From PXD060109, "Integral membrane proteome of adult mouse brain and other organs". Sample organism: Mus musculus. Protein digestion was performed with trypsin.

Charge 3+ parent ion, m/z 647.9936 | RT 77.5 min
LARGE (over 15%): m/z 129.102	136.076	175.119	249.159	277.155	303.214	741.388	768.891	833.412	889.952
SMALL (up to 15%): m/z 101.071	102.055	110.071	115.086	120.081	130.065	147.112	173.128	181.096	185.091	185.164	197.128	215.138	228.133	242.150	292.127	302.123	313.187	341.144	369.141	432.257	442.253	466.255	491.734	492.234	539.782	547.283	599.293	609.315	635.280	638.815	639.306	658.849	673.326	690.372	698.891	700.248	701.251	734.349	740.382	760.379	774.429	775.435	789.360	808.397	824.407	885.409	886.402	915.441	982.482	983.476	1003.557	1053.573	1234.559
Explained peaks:
  175.12 y1 +R
  303.21 y2 +K
  432.26 y3 +E
  547.28 y4 +D
  609.32 y10²⁺
  658.85 y11²⁺ +V
  740.38 y12²⁺ +Y
  768.89 y13²⁺ +G
  833.41 y14²⁺ +E
  889.95 y15²⁺ +L
  277.16 b2 +YL
  760.38 y13-NH3²⁺
  824.41 y14-H2O²⁺
  249.16 a2
  197.13 int. TL-H2O
  215.14 int. TL
  228.13 int. LN
  102.06 imm(E)
  136.08 imm(Y)
Ranking:
- YLEGYVATLNRDDEKR 0.99
PTMs: none; Calculated monoisotopic mass: 1940.9592 Da; Precursor mass error: -0.1 ppm; Share of listed intensity explained: 63%; Backbone bonds with an ion: 10 of 15; Protein: cGMP-dependent protein kinase 2 (Prkg2, Q61410); Position in protein: 400-415; Protein's organism: Mus musculus; Measured neutral mass: 1940.959 Da; Order taken from the database: A7-D12